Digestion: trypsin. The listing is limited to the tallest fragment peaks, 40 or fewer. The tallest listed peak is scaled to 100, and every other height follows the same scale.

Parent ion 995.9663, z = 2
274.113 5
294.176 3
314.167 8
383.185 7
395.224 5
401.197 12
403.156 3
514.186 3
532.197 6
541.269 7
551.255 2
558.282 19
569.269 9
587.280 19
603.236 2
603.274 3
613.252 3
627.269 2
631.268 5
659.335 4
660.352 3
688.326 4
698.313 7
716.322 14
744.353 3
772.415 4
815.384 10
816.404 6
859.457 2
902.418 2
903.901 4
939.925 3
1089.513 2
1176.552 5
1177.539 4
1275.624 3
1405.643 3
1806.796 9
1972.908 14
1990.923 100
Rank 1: LAESWEVSDDSLTYTFK (prob. 99%)
Modifications: none
Elemental formula: C90H131N19O32
Calculated monoisotopic mass: 1989.9208 Da
Explained intensity: 81%
Bond coverage: 13 of 16
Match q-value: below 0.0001
Measured neutral mass: 1989.918 Da
Residues the ladder does not order: L1-A2, F16-K17
Ions assigned: 294.176 y_2; 395.224 y_3; 558.282 y_4; 659.335 y_5; 772.415 y_6; 859.457 y_7; 1089.513 y_9; 1176.552 y_10; 1275.624 y_11; 1806.796 y_15; 903.901 y_15++; 314.167 b_3; 401.197 b_4; 587.280 b_5; 716.322 b_6; 815.384 b_7; 902.418 b_8; 541.269 y_4-NH3; 383.185 b_4-H2O; 569.269 b_5-H2O; 698.313 b_6-H2O; 688.326 a_6; 1990.923 precursor; 403.156 int ESW; 532.197 int ESWE